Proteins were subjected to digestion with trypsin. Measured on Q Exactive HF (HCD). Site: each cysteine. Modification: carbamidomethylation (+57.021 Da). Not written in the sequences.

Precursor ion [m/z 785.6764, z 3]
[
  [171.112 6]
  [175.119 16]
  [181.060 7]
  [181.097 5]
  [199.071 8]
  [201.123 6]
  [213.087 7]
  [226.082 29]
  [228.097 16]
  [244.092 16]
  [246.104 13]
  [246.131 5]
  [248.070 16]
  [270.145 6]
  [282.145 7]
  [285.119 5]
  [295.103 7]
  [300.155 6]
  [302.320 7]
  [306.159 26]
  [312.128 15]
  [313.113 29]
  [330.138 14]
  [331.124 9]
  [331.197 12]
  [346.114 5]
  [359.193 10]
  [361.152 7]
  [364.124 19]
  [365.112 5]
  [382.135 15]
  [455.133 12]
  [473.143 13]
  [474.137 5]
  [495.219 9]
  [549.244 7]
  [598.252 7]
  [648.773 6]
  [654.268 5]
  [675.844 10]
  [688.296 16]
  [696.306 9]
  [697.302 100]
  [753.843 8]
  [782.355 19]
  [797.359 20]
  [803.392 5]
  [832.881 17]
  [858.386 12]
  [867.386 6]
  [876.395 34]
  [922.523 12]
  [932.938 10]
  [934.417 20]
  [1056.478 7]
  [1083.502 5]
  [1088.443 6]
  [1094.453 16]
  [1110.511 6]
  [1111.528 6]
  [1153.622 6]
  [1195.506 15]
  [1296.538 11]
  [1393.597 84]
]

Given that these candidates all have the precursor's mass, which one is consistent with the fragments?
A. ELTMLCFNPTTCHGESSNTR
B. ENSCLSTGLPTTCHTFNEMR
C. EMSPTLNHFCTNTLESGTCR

Answer: B, ENSCLSTGLPTTCHTFNEMR. b and y ion matches: 1 for A, 20 for B and 1 for C.

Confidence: 99%
What each peak is: 171.112 (int(GL)), 175.119 (y_1), 201.123 (int(LS)), 226.082 (b_2-H2O), 244.092 (b_2), 248.070 (int(SC)), 282.145 (int(PTT-H2O)), 300.155 (int(PTT)), 306.159 (y_2), 313.113 (b_3-H2O), 331.124 (b_3), 359.193 (int(LSTG)), 361.152 (int(SCL)), 473.143 (b_4-H2O), 549.244 (y_4), 598.252 (y_9++), 648.773 (y_10++), 688.296 (y_11-H2O++), 696.306 (y_5), 697.302 (y_11++), 753.843 (y_12++), 782.355 (y_13++), 797.359 (y_6), 832.881 (y_14++), 867.386 (y_15-H2O++), 876.395 (y_15++), 932.938 (y_16++), 934.417 (y_7), 1094.453 (y_8), 1195.506 (y_9), 1296.538 (y_10), 1393.597 (y_11)